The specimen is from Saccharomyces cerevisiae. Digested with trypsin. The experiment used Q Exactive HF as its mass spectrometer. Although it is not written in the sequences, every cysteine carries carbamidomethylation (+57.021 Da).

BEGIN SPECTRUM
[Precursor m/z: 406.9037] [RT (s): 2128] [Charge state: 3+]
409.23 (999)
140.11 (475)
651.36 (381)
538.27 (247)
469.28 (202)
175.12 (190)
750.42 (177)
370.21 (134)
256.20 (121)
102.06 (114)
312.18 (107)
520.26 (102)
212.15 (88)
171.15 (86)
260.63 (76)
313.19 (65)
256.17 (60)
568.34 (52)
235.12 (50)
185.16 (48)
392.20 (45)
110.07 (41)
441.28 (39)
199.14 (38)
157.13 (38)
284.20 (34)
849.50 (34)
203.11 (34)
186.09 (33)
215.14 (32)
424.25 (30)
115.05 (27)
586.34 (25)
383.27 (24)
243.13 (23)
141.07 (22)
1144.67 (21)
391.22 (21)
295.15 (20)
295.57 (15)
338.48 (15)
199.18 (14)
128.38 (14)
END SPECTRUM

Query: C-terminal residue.
R, that is, arginine.

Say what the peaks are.
y1 +R: 175.12
y2 +H: 312.18
y3 +P: 409.23
y4 +E: 538.27
y5 +I: 651.36
y6 +V: 750.42
y7 +V: 849.50
b2 +GG: 115.05
b3 +A: 186.09
b4 +K[+56.0262]: 370.21
b5 +V: 469.28
b6 +V: 568.34
y2-NH3: 295.15
y3-H2O: 391.22
y3-NH3: 392.20
y4-H2O: 520.26
y4-H2O^2+: 260.63
a5: 441.28
VV-CO internal: 171.15
VV internal: 199.14
IE-CO internal: 215.14
PH internal: 235.12
IE internal: 243.13
K[+56.0262]V-CO internal: 256.20
K[+56.0262]V internal: 284.20
GAK[+56.0262] internal: 313.19
K[+56.0262]VV internal: 383.27
E immonium: 102.06
H immonium: 110.07

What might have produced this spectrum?
- GGAK[+56.0262]VVIEPHR (prob. 0.90)

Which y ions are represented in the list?
y1, y2, y3, y4, y5, y6 and y7.

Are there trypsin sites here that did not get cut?
Count: 0.